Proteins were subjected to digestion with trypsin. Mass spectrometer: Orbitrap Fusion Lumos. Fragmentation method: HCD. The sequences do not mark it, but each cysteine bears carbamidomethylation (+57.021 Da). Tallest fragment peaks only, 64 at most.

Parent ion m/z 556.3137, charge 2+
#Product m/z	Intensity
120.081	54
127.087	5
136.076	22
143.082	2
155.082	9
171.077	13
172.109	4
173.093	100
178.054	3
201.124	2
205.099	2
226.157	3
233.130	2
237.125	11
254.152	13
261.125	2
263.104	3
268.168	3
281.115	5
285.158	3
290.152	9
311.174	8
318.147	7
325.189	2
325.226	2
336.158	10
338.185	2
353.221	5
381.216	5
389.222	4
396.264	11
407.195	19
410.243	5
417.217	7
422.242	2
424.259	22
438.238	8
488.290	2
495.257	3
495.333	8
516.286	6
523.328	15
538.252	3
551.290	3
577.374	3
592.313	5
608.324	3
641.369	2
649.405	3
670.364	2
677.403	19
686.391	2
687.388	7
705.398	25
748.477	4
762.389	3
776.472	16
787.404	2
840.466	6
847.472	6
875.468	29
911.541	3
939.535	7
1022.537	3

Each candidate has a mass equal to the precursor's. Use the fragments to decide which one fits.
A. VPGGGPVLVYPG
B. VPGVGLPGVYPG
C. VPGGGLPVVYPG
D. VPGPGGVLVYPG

Candidate B.

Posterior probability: 0.99
Interpreted peaks:
- y2, 173.093
- imm. Y, 136.076
- internal PGVGL, 424.259
- b8, 677.403
- b9, 776.472
- b6, 523.328
- b3, 254.152
- y3, 336.158
- y2-H2O, 155.082
- a6, 495.333
- internal PGVG, 311.174
- b10, 939.535
- y3-H2O, 318.147
- y4-H2O, 417.217
- b5, 410.243
- b4, 353.221
- a9, 748.477
- a8, 649.405
- a3, 226.157
- a10, 911.541
- internal GLP, 268.168
- internal GLPG, 325.189
- a4, 325.226